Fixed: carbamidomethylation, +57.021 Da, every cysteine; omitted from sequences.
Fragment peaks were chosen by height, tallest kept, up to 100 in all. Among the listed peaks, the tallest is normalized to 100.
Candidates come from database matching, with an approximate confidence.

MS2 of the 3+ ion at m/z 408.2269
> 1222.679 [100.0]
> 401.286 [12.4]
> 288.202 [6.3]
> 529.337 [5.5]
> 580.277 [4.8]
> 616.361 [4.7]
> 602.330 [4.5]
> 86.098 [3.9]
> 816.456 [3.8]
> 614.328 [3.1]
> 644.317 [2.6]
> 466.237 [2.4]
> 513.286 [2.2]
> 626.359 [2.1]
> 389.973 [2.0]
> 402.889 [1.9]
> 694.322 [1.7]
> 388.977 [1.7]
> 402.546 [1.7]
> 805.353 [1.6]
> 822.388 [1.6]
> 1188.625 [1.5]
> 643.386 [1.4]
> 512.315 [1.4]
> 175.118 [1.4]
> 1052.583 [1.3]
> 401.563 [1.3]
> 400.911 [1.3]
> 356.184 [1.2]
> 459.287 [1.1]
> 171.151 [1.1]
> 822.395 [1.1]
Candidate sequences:
* SGHALNNQLLR	0.70
* SGHALNNQLIR	0.25
The I/L forms fit the peaks equally well.
Identified fragments for the leading candidate: 401.286 (y3) | 288.202 (y2) | 529.337 (y4) | 580.277 (b6) | 86.098 (imm(L/I)) | 466.237 (b5) | 626.359 (y5-NH3) | 694.322 (b7) | 402.546 (precursor-NH3+++) | 805.353 (b8-NH3) | 822.388 (b8) | 643.386 (y5) | 512.315 (y4-NH3) | 175.118 (y1)

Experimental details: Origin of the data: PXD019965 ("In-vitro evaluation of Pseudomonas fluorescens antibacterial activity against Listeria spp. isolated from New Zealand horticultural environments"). Species of origin: Pseudomonas fluorescens. Cultures grown 24 h in BHI broth, pelleted; whole-cell lysates urea-denatured, cysteines alkylated with iodoacetamide, trypsin digested; nanoLC-MS/MS on TripleTOF 6600 with information-dependent acquisition, ProteinPilot search against UniProt P. fluorescens. Sample conditions: material: cells; medium: BHI broth; time: 24 h growth; extract: whole-cell lysate, tryptic digest. The digest was prepared with trypsin. Spectra were acquired on TripleTOF 6600.